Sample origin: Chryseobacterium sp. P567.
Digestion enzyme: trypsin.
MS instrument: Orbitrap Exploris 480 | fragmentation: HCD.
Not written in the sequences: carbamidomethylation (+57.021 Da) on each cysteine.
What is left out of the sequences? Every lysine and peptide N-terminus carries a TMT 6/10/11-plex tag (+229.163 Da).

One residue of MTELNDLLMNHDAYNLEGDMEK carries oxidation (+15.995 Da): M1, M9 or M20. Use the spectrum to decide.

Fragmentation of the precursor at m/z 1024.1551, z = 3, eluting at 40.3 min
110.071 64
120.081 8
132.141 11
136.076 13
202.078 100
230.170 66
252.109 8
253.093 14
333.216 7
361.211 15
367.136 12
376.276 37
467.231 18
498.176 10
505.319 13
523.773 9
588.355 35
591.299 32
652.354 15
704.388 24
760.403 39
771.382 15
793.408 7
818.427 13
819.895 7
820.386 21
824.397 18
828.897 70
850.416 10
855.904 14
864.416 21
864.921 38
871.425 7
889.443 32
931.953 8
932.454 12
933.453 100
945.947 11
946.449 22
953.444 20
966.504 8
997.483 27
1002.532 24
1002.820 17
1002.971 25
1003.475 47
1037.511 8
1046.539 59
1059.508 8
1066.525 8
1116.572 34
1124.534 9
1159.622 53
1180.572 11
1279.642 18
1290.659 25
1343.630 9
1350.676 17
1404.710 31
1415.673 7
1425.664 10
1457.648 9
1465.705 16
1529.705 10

Ion evidence (b12^2+ at 828.897, b15^2+ at 1002.971 and b10 at 1404.710) fits M20, not M9. A modification at M20 accounts for b12^2+ at 828.897, b6 at 933.453 and b7 at 1046.539, whereas one at M1 does not. M20 is the modified position, so the peptide reads MTELNDLLMNHDAYNLEGDM(ox)EK.

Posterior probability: 0.99
Peaks accounted for: 376.276 [y1], 505.319 [y2], 652.354 [y3], 824.397 [y5], 953.444 [y6], 1066.525 [y7], 1180.572 [y8], 1343.630 [y9], 1529.705 [y11], 361.211 [b1], 591.299 [b3], 704.388 [b4], 818.427 [b5], 933.453 [b6], 1046.539 [b7], 1159.622 [b8], 1290.659 [b9], 1404.710 [b10], 771.382 [b11^2+], 828.897 [b12^2+], 864.416 [b13^2+], 945.947 [b14^2+], 1002.971 [b15^2+], 1059.508 [b16^2+], 588.355 [y3-64], 760.403 [y5-64], 889.443 [y6-64], 1002.532 [y7-64], 1116.572 [y8-64], 1279.642 [y9-64], 1350.676 [y10-64], 1465.705 [y11-64], 819.895 [b12-18^2+], 820.386 [b12-17^2+], 855.904 [b13-17^2+], 333.216 [a1], 1002.820 [precursor-64^3+], 252.109 [int. NH], 253.093 [int. HD], 367.136 [int. NHD], 498.176 [int. MNHD], 110.071 [H immonium], 136.076 [Y immonium], 230.170 [whole tag], 864.921 [b13^2+ isotope], 946.449 [b14^2+ isotope], 1003.475 [b15^2+ isotope]